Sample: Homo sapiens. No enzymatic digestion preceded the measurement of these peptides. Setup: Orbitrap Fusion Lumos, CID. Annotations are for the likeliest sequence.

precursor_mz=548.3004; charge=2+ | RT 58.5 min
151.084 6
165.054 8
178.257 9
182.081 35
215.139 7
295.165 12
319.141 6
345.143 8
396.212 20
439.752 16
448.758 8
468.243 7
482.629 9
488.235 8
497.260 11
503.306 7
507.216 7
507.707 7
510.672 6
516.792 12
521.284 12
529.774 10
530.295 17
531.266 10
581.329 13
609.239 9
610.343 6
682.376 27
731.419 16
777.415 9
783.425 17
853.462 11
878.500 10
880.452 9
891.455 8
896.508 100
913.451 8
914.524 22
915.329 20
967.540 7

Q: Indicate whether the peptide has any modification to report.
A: No modification to report.

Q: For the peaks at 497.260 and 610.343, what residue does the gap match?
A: The match is leucine or isoleucine (L/I): gap 113.083, residue mass 113.084.

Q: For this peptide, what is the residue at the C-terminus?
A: Tyrosine, Y.

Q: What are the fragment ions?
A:
m/z 182.081: y1
m/z 295.165: y2
m/z 396.212: y3
m/z 497.260: y4
m/z 610.343: y5
m/z 853.462: y7
m/z 914.524: b8
m/z 468.243: b4-H2O
m/z 581.329: b5-H2O
m/z 682.376: b6-H2O
m/z 783.425: b7-H2O
m/z 896.508: b8-H2O
m/z 448.758: b8-H2O++
m/z 215.139: a2

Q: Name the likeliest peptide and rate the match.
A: ELDKLTTLY
Confidence in the match: very high, 99%

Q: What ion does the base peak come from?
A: For m/z 896.508, the assignment is b8-H2O: the first 8 residues (ELDKLTTL), charge 1+ after loss of water.

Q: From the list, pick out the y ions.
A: y1, y2, y3, y4, y5 and y7.